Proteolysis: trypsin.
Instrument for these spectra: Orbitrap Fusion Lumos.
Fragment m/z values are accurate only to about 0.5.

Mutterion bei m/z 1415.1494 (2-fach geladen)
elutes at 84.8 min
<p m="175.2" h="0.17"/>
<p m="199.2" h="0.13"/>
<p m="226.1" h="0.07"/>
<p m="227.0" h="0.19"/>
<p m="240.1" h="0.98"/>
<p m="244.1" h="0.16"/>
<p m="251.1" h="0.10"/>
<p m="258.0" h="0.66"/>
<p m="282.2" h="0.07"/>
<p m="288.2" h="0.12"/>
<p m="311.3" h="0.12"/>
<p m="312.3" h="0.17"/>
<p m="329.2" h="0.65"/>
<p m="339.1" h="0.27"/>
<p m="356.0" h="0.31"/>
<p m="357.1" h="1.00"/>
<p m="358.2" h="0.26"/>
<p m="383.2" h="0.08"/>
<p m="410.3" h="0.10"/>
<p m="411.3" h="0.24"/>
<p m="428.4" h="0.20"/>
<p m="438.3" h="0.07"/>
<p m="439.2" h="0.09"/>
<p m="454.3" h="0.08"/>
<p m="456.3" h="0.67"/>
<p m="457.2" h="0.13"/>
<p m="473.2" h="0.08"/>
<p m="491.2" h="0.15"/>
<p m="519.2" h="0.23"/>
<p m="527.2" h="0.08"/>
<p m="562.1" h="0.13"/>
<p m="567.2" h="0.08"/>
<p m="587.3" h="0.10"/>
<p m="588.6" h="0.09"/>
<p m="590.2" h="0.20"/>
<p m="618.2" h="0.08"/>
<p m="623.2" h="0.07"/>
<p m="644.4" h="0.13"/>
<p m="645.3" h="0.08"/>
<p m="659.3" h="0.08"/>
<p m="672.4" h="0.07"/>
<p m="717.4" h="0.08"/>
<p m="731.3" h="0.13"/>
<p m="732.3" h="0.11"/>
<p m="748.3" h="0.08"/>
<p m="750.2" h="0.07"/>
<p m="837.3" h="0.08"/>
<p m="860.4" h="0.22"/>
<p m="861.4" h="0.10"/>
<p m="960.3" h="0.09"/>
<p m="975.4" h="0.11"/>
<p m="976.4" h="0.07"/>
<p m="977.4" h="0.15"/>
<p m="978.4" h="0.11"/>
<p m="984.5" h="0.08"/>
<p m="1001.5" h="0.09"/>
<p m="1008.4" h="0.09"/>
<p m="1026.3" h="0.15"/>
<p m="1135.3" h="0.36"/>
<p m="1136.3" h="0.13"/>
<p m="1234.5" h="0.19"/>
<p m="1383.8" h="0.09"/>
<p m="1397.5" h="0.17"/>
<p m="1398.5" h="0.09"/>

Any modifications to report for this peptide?
Yes, record carbamidomethylation on C11 and carbamidomethylation on C16.

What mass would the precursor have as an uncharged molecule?
Neutral mass = 2 × (m/z − 1.00728) = 2828.284 Da.

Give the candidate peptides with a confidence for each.
GSLVVPEEYAC(cam)QVYVC(cam)DESGMPALR
Match confidence: 0.99

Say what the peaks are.
175.2 (y1) | 240.1 (b3-H2O) | 258.0 (b3) | 288.2 (y2) | 329.2 (a4) | 339.1 (b4-H2O) | 357.1 (b4) | 358.2 (b4 isotope) | 439.2 (y4-NH3 or b5-NH3) | 456.3 (y4) | 457.2 (y4 isotope) | 587.3 (y5) | 644.4 (y6) | 731.3 (y7) | 860.4 (y8) | 861.4 (y8 isotope) | 975.4 (y9) | 976.4 (y9 isotope) | 1135.3 (y10) | 1136.3 (y10 isotope) | 1234.5 (y11) | 1397.5 (y12) | 1398.5 (y12 isotope)

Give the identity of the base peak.
The peak at m/z 357.1 is b4: the first 4 residues (GSLV), charge 1+.

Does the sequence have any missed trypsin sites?
Count: 0.